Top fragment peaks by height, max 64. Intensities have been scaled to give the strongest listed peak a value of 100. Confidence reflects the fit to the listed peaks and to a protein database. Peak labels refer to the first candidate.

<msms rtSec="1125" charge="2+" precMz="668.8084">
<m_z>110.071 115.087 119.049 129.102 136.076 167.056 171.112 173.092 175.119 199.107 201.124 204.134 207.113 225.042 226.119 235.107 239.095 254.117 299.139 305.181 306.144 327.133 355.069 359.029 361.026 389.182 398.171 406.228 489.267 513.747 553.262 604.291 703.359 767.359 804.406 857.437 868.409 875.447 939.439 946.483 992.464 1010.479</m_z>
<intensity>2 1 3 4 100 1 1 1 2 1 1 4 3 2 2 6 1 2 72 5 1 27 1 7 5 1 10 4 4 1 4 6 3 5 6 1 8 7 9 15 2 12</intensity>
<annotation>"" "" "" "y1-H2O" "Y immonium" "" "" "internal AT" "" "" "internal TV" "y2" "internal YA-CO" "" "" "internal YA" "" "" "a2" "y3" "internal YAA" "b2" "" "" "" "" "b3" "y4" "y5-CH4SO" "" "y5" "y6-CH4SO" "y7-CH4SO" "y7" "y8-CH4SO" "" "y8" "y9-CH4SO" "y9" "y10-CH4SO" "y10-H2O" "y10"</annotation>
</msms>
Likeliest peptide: YYAATVDM(+15.99)TTGK
Assignment confidence: almost certain, 99%
Elemental formula: C58H89N13O21S
Calculated mass: 1335.6017 Da
Matched intensity: 89%
Measured neutral mass: 1335.602 Da
Order not shown by the fragments: V6-D7, G11-K12

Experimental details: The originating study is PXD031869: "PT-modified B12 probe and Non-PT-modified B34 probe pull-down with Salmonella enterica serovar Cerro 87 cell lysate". Sample: Salmonella enterica subsp. enterica serovar Cerro. Sample conditions: strain: Cerro 87; material: cell lysate pull-down; medium: LB; treatment: PT-modified DNA probe B12 pull-down. Protein digestion was performed with trypsin. Acquisition instrument: Q Exactive.